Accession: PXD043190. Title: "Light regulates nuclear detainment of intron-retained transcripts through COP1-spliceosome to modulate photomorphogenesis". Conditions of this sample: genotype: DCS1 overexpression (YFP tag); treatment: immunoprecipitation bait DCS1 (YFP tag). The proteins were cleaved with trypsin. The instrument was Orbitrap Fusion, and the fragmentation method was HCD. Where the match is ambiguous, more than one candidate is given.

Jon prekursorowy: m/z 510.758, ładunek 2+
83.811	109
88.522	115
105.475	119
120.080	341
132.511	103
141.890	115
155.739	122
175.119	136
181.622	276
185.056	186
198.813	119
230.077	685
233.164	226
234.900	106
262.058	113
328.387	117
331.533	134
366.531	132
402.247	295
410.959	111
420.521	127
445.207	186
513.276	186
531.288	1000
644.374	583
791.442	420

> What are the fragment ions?
531.288 = y5, 230.077 = b2, 644.374 = y6, 791.442 = y7, 120.080 = imm F, 402.247 = y4, 513.276 = y5-H2O, 175.119 = y1

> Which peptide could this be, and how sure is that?
DNFIEAGVR, confident, 99%

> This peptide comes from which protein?
Probable pectin methyltransferase QUA2 (QUA2, Q9C9Q8), residues 267 to 275 (other genes whose proteins hold it: 2).